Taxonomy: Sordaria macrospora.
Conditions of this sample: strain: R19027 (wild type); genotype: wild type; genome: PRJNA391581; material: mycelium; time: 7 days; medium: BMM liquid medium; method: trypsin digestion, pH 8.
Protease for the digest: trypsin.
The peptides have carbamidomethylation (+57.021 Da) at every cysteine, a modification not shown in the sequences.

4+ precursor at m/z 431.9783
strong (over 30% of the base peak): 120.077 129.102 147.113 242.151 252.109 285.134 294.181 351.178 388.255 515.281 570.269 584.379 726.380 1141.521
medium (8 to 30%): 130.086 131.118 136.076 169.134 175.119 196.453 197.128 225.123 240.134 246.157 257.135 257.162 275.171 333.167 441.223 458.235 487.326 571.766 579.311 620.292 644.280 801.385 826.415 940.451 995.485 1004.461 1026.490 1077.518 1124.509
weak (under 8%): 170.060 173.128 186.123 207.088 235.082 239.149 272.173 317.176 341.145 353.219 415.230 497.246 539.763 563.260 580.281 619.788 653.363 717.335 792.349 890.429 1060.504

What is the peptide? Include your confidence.
HNVFM[Oxidation]RPQDPVIQK, very high, 99%

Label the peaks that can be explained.
- y1, 147.113
- y2, 275.171
- y3, 388.255
- y4, 487.326
- y5, 584.379
- b2, 252.109
- b3, 351.178
- b6, 801.385
- b8, 1026.490
- b9, 1141.521
- b10(2+), 619.788
- y1-H2O, 129.102
- y1-NH3, 130.086
- y2-H2O, 257.162
- b2-NH3, 235.082
- b3-H2O, 333.167
- b9-CH4SO, 1077.518
- b9-NH3, 1124.509
- internal-PQD, 341.145
- internal-RPQD, 497.246